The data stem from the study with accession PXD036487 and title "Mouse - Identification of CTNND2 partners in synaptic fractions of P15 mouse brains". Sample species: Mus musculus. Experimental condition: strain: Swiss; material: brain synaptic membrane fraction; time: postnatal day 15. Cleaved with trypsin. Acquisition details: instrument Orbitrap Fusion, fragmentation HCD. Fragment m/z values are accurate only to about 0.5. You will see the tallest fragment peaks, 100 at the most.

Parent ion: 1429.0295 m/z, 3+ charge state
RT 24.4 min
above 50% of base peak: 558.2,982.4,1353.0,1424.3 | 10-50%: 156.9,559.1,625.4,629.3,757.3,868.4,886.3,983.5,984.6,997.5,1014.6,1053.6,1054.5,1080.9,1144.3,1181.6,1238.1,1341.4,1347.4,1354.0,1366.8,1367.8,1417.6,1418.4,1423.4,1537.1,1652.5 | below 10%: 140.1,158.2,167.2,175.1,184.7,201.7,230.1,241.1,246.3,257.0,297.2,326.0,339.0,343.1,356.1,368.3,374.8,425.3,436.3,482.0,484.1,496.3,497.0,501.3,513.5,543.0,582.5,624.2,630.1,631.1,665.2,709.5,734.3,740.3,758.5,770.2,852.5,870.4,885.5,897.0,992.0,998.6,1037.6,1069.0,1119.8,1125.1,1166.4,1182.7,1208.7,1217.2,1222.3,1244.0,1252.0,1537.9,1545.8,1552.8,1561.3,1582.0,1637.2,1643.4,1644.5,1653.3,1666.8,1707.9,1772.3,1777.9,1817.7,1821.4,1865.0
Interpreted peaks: 175.1 y1; 246.3 y2; 558.2 y5; 629.3 y6; 757.3 y7; 885.5 y8; 982.4 y9; 1053.6 y10; 1181.6 y11; 1366.8 y13; 897.0 y17^2+; 1217.2 y22^2+; 1353.0 y37^3+; 230.1 b2; 886.3 b9; 1014.6 b10; 1552.8 b28^2+; 1652.5 b30^2+; 356.1 y3-H2O; 997.5 b10-NH3; 1238.1 b22-H2O^2+; 1643.4 b30-H2O^2+; 868.4 b9-H2O or y8-NH3; 1423.4 precursor-H2O^3+; 559.1 y5 isotope; 630.1 y6 isotope; 983.5 y9 isotope; 998.6 b10-NH3 isotope; 1054.5 y10 isotope; 1182.7 y11 isotope; 1367.8 y13 isotope
Sequence: QTPSGTASRQPQTQQQQQQQQQQQGLGQQAPQQAPSQAR
How sure: 98%
Modifications: none; Theoretical neutral mass: 4284.0728 Da; Error: -1.4 ppm; Bond coverage: 15 of 38; Taxon: Mus musculus; Residues whose order the peaks leave open: Q1-T2, P3-R9, P11-Q17, Q23-L26, G27-Q28, P35-Q37